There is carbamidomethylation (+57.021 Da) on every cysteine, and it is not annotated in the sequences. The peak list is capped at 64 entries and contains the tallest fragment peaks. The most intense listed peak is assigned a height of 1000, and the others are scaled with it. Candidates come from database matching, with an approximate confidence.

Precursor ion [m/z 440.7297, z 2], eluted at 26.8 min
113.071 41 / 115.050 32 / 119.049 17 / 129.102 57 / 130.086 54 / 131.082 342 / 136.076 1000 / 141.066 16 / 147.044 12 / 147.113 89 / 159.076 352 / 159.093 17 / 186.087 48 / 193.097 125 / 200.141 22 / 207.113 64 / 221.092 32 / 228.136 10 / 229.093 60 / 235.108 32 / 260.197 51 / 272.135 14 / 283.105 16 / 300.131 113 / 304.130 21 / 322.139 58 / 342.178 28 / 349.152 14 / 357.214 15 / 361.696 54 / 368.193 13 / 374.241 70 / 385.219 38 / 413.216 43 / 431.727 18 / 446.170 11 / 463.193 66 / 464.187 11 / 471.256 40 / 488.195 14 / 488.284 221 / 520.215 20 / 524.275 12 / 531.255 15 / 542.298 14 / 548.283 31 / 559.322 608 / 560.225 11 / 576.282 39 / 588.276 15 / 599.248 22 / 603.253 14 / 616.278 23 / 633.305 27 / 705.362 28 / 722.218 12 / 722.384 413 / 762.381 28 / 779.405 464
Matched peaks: y1-H2O 129.102, y1-NH3 130.086, a2 131.082, immonium Y 136.076, b2-H2O 141.066, y1 147.113, b2 159.076, int(AN) 186.087, int(GY-CO) 193.097, int(NI-CO) 200.141, int(YA-CO) 207.113, int(GY) 221.092, int(NI) 228.136, int(NN) 229.093, int(YA) 235.108, y2 260.197, int(ANN) 300.131, b3-H2O 304.130, b3 322.139, int(NNI) 342.178, int(YAN) 349.152, y3-NH3 357.214, y6(2+) 361.696, y3 374.241, int(ANNI) 413.216, precursor-H2O(2+) 431.727, int(YANN) 463.193, y4-NH3 471.256, y4 488.284, y5-NH3 542.298, y5 559.322, b6-H2O 603.253, y6-NH3 705.362, y6 722.384, y7-NH3 762.381, y7 779.405
Possible identities: {"TGYANNIK": 0.99}
Error: -0.2 ppm
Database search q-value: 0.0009
Neutral mass: 879.445 Da
Order not shown by the fragments: none

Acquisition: Organisms in this study: Ramazzottius varieornatus and Hypsibius exemplaris. Conditions of this sample: material: storage cells; treatment: starved 48 h. The digesting enzyme was trypsin. MS instrument: Orbitrap Exploris 480 | fragmentation: HCD.